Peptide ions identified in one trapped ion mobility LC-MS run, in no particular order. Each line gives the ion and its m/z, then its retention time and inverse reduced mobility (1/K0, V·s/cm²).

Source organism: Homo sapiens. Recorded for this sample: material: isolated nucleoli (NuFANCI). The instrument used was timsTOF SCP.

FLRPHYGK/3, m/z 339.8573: 14.6 min, 1/K0 0.687
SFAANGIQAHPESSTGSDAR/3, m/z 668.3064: 19.4 min, 1/K0 0.862
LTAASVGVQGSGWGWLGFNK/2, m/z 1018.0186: 52.5 min, 1/K0 1.170
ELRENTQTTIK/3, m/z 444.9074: 13.6 min, 1/K0 0.734
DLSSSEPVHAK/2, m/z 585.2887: 14.5 min, 1/K0 0.913
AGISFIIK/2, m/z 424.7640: 40.1 min, 1/K0 0.756
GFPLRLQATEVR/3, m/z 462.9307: 34.9 min, 1/K0 0.791
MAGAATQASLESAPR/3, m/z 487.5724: 24.6 min, 1/K0 0.796
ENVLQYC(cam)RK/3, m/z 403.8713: 17.6 min, 1/K0 0.687
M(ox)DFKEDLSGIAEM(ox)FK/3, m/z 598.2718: 44.8 min, 1/K0 0.866
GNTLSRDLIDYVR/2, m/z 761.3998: 37.7 min, 1/K0 1.066
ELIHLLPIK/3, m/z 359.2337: 42.5 min, 1/K0 0.736
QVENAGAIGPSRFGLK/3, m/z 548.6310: 30.9 min, 1/K0 0.864
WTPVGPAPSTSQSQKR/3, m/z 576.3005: 21.0 min, 1/K0 0.870
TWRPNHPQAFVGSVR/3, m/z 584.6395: 25.3 min, 1/K0 0.939
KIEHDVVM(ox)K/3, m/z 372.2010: 11.1 min, 1/K0 0.690
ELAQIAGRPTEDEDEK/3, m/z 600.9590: 19.6 min, 1/K0 0.814
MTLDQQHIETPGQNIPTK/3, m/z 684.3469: 28.8 min, 1/K0 0.896
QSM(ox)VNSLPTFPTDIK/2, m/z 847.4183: 40.3 min, 1/K0 1.078
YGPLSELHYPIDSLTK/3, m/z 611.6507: 44.3 min, 1/K0 0.800
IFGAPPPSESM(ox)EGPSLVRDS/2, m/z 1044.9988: 36.4 min, 1/K0 1.168
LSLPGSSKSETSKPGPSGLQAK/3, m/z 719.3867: 23.1 min, 1/K0 0.948
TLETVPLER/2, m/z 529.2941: 28.0 min, 1/K0 0.857
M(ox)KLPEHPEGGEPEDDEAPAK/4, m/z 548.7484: 19.7 min, 1/K0 0.891
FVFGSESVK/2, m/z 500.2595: 30.3 min, 1/K0 0.816
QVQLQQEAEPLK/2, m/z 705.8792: 25.7 min, 1/K0 0.976
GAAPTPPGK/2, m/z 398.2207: 11.7 min, 1/K0 0.685
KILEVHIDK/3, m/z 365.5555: 21.1 min, 1/K0 0.691
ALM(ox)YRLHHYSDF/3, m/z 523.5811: 26.4 min, 1/K0 0.764
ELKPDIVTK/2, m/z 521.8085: 19.9 min, 1/K0 0.887
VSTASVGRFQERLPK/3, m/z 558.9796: 25.0 min, 1/K0 0.837
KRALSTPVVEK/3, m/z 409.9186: 14.3 min, 1/K0 0.765
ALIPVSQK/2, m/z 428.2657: 24.5 min, 1/K0 0.772
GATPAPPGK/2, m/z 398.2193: 11.7 min, 1/K0 0.696
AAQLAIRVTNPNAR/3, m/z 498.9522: 25.4 min, 1/K0 0.832
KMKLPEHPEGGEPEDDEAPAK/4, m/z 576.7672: 17.2 min, 1/K0 0.847